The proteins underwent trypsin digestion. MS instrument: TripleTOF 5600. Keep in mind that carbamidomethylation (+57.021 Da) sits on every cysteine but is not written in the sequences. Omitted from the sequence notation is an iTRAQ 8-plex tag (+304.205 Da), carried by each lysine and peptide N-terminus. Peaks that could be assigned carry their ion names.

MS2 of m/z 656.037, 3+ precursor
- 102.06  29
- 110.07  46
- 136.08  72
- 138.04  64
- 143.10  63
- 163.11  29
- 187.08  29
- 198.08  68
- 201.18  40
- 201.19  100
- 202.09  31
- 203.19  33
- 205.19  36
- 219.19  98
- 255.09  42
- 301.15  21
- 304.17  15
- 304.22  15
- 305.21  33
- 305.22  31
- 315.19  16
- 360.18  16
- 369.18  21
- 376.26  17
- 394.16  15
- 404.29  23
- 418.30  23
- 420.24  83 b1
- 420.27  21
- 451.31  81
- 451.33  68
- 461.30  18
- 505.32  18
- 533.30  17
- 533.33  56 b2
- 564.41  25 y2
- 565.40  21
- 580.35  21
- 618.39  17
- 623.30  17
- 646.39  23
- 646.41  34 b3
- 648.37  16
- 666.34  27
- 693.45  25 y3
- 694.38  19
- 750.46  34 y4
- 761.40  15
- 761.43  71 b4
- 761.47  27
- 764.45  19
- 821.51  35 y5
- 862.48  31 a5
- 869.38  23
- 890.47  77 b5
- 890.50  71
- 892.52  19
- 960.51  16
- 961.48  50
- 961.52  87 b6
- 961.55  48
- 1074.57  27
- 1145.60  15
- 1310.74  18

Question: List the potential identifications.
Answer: DILDEAIAAGELK [99%]

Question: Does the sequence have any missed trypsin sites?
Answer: No.

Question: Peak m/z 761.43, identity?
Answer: m/z 761.43, ion b4, the first 4 residues (DILD), charge 1+.

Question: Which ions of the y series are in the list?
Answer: y2, y3, y4 and y5.

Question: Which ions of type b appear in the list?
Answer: b1, b2, b3, b4, b5 and b6.